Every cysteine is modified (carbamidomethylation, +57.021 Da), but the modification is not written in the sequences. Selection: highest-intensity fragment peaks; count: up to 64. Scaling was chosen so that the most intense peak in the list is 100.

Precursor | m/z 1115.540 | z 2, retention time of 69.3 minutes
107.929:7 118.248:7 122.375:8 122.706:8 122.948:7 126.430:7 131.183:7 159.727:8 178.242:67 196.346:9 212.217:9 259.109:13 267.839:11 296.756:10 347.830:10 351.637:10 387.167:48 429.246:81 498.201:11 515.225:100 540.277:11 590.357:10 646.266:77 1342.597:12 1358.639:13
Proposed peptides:
1) (-17.03)-QFQQMLIQYFDFTQPNAK	0.90
Modified residues: cyclisation to pyroglutamate on the N-terminus | Chemical formula: C104H148N24O29S | Share of listed intensity explained: 63% | Residues whose order the peaks leave open: Q1-F2, Q8-Q14, P15-K18
Annotation:
- 259.109: b2
- 387.167: b3
- 429.246: y4
- 498.201: b4-NH3
- 515.225: b4
- 540.277: y5-NH3
- 646.266: b5
- 1358.639: y11

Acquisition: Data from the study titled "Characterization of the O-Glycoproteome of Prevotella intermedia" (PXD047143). Biological source: Prevotella intermedia ATCC 25611 = DSM 20706. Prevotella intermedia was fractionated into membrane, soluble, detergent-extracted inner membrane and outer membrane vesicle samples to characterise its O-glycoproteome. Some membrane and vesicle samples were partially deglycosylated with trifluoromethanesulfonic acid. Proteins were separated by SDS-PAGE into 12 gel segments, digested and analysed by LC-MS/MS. The sample: strain: ATCC 25611. Digested with trypsin. Instrument: Orbitrap Fusion Lumos (fragmentation by HCD).